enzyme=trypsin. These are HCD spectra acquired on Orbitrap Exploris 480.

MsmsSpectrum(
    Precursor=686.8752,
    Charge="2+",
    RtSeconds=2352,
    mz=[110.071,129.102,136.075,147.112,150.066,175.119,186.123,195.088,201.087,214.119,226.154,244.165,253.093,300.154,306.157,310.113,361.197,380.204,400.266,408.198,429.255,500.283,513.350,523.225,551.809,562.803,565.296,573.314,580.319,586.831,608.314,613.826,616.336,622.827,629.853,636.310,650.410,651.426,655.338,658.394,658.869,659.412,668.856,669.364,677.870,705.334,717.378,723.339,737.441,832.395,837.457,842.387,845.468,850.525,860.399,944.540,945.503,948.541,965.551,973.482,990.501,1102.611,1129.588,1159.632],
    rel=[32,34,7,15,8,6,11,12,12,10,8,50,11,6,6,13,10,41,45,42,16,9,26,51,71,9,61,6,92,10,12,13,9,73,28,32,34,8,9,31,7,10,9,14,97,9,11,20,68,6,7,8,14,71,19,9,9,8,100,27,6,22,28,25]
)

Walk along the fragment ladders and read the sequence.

The precursor ion at m/z 686.8752 carries charge 2+, so its neutral mass is 1371.736 Da.

y series | from C-terminus | start H2O + H+ (19.018):
y1 147.112: +128.094 = K
y2 244.165: +97.053 = P
y3 400.266: +156.101 = R
y4 513.350: +113.084 = L/I
y5 650.410: +137.060 = H
y6 737.441: +87.031 = S
y7 850.525: +113.084 = L/I
y8 965.551: +115.026 = D
y9 1102.611: +137.060 = H
y10 1159.632: +57.021 = G
What is left from the last y ion to MH+: 213.11 = a gap, perhaps G + R, or N + V

b series from the N-terminal end, starting value H+ (1.007):
b? 214.119: +213.112 = a gap, perhaps G + R, or N + V
b? 408.198: +194.079 = a gap, perhaps G + H
b? 523.225: +115.027 = D
b? 636.310: +113.085 = L/I
b? 723.339: +87.029 = S
b? 860.399: +137.060 = H
b? 973.482: +113.083 = L/I
b? 1129.588: +156.106 = R
Last b ion to MH+ minus water: 225.14 = a gap, perhaps K + P

Sequence with mass gaps: {213.112}GHDLSHLRPK. L is written for L/I.

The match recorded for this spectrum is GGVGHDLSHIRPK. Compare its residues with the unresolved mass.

213.112 Da is GGV, whose residues add up to 213.111.
The peptide's calculated mass is 1371.737 Da.

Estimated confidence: confident, 99%
Fragment ions:
| m/z | ion |
|---|---|
| 110.071 | imm H |
| 129.102 | y1-H2O |
| 147.112 | y1 |
| 186.123 | a3 |
| 195.088 | int(GH) |
| 214.119 | b3 |
| 226.154 | y2-H2O |
| 244.165 | y2 |
| 253.093 | int(HD) |
| 310.113 | int(GHD) |
| 380.204 | a5 |
| 400.266 | y3 |
| 408.198 | b5 |
| 513.350 | y4 |
| 523.225 | b6 |
| 551.809 | y9++ |
| 565.296 | b11++ |
| 580.319 | y10++ |
| 608.314 | a7 |
| 613.826 | b12++ |
| 629.853 | y11++ |
| 636.310 | b7 |
| 650.410 | y5 |
| 677.870 | precursor-H2O++ |
| 705.334 | b8-H2O |
| 723.339 | b8 |
| 737.441 | y6 |
| 842.387 | b9-H2O |
| 850.525 | y7 |
| 860.399 | b9 |
| 965.551 | y8 |
| 973.482 | b10 |
| 1102.611 | y9 |
| 1129.588 | b11 |
| 1159.632 | y10 |